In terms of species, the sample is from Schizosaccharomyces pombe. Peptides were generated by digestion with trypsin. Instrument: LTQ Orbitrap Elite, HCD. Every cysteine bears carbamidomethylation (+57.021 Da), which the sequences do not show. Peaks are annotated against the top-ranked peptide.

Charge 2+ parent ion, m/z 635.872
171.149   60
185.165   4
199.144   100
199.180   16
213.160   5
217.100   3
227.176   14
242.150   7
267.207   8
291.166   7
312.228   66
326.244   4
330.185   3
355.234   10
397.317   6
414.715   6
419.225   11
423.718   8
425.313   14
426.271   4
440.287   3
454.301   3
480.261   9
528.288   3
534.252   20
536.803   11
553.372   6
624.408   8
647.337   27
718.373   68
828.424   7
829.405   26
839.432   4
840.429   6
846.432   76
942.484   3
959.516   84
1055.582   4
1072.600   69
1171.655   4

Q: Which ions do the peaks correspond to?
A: 171.149 = a_2, 185.165 = int. VI-CO, 199.144 = b_2, 199.180 = int. IL-CO, 213.160 = int. VI, 227.176 = int. IL, 242.150 = int. LQ, 291.166 = y_3, 312.228 = b_3, 326.244 = int. VIL, 355.234 = int. ILQ, 397.317 = a_4, 414.715 = y_8-H2O^2, 419.225 = y_4, 423.718 = y_8^2, 425.313 = b_4, 426.271 = int. ILQA, 454.301 = int. VILQ, 480.261 = y_9^2, 528.288 = y_10-NH3^2, 534.252 = y_5, 536.803 = y_10^2, 553.372 = b_5, 624.408 = b_6, 647.337 = y_6, 718.373 = y_7, 828.424 = y_8-H2O, 829.405 = y_8-NH3, 846.432 = y_8, 942.484 = y_9-NH3, 959.516 = y_9, 1055.582 = y_10-NH3, 1072.600 = y_10

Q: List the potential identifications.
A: VVILQAIDQGSK 0.99

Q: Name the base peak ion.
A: m/z 199.144, ion b_2, the first 2 residues (VV), charge 1+.

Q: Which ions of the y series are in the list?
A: y3, y4, y5, y6, y7, y8, y9 and y10.

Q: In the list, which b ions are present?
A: b2, b3, b4, b5 and b6.

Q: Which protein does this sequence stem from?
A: Large ribosomal subunit protein eL27A (rpl2701, O14388), residues 23 to 34.